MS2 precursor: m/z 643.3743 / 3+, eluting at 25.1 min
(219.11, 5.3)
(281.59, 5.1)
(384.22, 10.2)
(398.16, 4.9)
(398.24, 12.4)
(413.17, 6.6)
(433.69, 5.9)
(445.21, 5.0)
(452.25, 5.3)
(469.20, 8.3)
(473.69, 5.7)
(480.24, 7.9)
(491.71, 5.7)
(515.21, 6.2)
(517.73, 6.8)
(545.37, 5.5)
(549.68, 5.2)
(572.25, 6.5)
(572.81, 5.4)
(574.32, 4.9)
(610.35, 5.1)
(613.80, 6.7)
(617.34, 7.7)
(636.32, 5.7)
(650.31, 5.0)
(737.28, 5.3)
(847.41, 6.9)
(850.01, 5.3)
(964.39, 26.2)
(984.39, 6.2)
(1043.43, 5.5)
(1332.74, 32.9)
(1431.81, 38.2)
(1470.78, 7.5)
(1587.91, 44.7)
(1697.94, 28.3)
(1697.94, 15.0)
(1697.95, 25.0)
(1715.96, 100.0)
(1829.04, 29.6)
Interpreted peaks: [(545.37, "y5"), (617.34, "y11(2+)"), (1332.74, "y12 +V"), (1431.81, "y13 +V"), (1587.91, "y15 +GV"), (1715.96, "y16 +Q"), (1829.04, "y17 +L"), (610.35, "y17(3+)"), (398.24, "b4"), (1697.94, "y16-H2O"), (384.22, "int. QGVV")]
Ranked matches:
  VLQGVVVSDKN[Deamidated]DKTVVVK, probability 0.85
PTMs: deamidation on N11
Chemical formula: C85H150N22O28
Precursor mass error: +1.1 ppm
Share of listed intensity explained: 56%
Cleavages seen: 8 of 17
Source protein: Small ribosomal subunit protein uS17 (rpsQ, Q57CR7)

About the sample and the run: Source organism: Brucella abortus. Recorded for this sample: material: cell lysate; extract: Strep-tag affinity pull-down of MpcA (MagStrep XT beads). Enzyme: trypsin. The experiment used timsTOF Pro as its mass spectrometer.